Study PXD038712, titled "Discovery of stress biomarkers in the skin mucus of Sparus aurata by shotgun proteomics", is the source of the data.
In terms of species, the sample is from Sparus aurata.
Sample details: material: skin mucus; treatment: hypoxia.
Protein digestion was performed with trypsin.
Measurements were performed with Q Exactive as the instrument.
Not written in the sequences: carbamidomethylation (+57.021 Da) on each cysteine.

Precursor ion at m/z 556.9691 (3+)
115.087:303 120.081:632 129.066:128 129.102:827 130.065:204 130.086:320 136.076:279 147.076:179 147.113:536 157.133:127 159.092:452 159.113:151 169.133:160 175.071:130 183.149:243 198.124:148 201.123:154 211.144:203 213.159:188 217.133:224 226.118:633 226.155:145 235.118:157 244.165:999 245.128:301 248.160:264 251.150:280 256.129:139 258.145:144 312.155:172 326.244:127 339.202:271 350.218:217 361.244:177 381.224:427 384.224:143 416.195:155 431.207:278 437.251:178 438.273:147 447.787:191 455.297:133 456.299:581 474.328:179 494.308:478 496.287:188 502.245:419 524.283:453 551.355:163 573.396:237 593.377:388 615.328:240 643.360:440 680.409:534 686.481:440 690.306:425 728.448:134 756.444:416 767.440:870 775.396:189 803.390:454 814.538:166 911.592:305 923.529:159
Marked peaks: 120.081 = imm. F, 129.102 = y1-H2O, 130.086 = y1-NH3, 147.113 = y1, 159.092 = imm. W, 183.149 = a2, 211.144 = b2, 226.155 = y2-H2O, 244.165 = y2, 350.218 = int. VIH, 381.224 = y3, 384.224 = y7++, 431.207 = int. PFW, 437.251 = int. SVIH, 494.308 = y4, 502.245 = int. PFWA, 593.377 = y5, 615.328 = b5, 680.409 = y6, 690.306 = int. PFWAMG, 767.440 = y7, 775.396 = a7, 803.390 = b7, 923.529 = y9
Suggested sequence: LPFWAMGVSSVIHPK
Certainty: 99%
Modified residues: none; Calculated monoisotopic mass: 1667.8858 Da; Precursor error: -0.2 ppm; Intensity explained: 51%; Backbone bonds with an ion: 11 of 14; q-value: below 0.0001; Protein match: Oxygen-dependent coproporphyrinogen-III oxidase, mitochondrial (CPOX, A0A671YYS3); Protein positions: 238-252; Precursor neutral mass: 1667.885 Da; Order taken from the database: L1-P2, F3-A5